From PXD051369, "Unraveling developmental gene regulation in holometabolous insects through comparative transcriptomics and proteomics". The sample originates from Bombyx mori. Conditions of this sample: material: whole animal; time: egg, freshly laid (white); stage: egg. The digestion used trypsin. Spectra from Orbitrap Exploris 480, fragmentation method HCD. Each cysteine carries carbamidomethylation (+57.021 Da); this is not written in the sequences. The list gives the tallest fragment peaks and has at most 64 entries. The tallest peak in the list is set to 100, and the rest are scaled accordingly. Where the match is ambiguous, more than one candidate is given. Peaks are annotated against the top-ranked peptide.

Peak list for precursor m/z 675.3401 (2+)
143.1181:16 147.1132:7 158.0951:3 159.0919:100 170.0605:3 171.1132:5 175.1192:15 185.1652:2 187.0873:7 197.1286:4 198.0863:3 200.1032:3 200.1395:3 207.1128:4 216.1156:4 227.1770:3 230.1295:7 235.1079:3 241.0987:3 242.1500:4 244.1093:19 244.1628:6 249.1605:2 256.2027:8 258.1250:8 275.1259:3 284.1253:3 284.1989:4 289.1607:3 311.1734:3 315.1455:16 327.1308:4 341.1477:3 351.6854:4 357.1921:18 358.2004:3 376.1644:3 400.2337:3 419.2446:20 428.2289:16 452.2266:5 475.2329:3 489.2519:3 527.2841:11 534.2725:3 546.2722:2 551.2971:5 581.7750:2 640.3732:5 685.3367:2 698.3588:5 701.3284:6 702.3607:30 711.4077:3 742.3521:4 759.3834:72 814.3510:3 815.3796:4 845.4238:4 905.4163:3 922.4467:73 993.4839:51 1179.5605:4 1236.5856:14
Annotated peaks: 143.1181 (a2), 158.0951 (y1-NH3), 159.0919 (W immonium), 171.1132 (b2), 175.1192 (y1), 207.1128 (int AY-CO), 216.1156 (int GW-CO), 230.1295 (int WA-CO), 235.1079 (int AY), 244.1093 (int GW), 258.1250 (int WA), 284.1253 (int PAD), 315.1455 (int GWA), 341.1477 (int GPAD), 351.6854 (y6^2), 357.1921 (b3), 400.2337 (a4), 419.2446 (y3), 428.2289 (b4), 534.2725 (y4), 581.7750 (y10-NH3^2), 685.3367 (y6-NH3), 702.3607 (y6), 742.3521 (y7-NH3), 759.3834 (y7), 905.4163 (y8-NH3), 922.4467 (y8), 993.4839 (y9), 1179.5605 (y10), 1236.5856 (y11)
Candidate peptides:
- IGWAYGPADLMR: 99%
Chemical formula: C62H92N16O16S
Calculated monoisotopic mass: 1348.6598 Da
Explained intensity: 79%
Cleavages seen: 9 of 11
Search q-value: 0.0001
Protein match: Aminotransferase class I/classII large domain-containing protein (101742893, A0A8R2ANJ4)
Residues: 292-303
Organism: Bombyx mori
Neutral mass: 1348.666 Da
Residues whose order the peaks leave open: P7-A8, L10-M11